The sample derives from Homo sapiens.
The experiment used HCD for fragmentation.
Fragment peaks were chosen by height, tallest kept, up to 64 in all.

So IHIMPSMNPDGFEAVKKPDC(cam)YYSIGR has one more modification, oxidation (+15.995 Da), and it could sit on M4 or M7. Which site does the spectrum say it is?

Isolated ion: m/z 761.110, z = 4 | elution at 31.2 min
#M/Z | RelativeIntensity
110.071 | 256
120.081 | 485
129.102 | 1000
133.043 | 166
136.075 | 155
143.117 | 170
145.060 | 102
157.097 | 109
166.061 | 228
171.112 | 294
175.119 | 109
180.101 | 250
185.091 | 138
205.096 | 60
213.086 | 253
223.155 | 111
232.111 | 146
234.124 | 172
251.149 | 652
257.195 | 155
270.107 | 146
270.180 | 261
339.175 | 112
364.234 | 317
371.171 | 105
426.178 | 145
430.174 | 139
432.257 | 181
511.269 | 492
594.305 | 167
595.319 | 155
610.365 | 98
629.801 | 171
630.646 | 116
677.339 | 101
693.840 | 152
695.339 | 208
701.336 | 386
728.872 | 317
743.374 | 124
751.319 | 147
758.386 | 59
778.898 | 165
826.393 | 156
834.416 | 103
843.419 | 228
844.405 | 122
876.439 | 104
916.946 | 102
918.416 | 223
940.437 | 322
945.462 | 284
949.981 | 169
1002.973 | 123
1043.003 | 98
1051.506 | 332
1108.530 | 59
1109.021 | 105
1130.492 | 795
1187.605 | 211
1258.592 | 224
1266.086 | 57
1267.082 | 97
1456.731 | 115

The site is M4, that is, IHIM(ox)PSMNPDGFEAVKKPDC(cam)YYSIGR. Checked against b4 at 511.269, y22³⁺ at 844.405 and y22²⁺ at 1266.086: M4 fits, no fit for M7.

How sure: fairly high, 90%
Explained peaks:
175.12  y1
432.26  y4
595.32  y5
758.39  y6
918.42  y7
1130.49  y9
1258.59  y10
629.80  y10²⁺
693.84  y11²⁺
743.37  y12²⁺
778.90  y13²⁺
843.42  y14²⁺
916.95  y15²⁺
945.46  y16²⁺
630.65  y16³⁺
1002.97  y17²⁺
1051.51  y18²⁺
701.34  y18³⁺
1108.53  y19²⁺
1266.09  y22²⁺
844.41  y22³⁺
251.15  b2
364.23  b3
511.27  b4
826.39  b7
940.44  b8
834.42  y14-H2O²⁺
1043.00  y18-NH3²⁺
677.34  b6-H2O
339.18  b6-H2O²⁺
876.44  b8-CH4SO
223.16  a2
143.12  AV-CO internal
157.10  PS-CO internal
171.11  AV internal
185.09  PS internal
205.10  GF internal
213.09  PD internal
257.20  KK internal
270.11  PDG internal
430.17  PSMN internal
110.07  imm(H)
120.08  imm(F)
133.04  imm(C(cam))
136.08  imm(Y)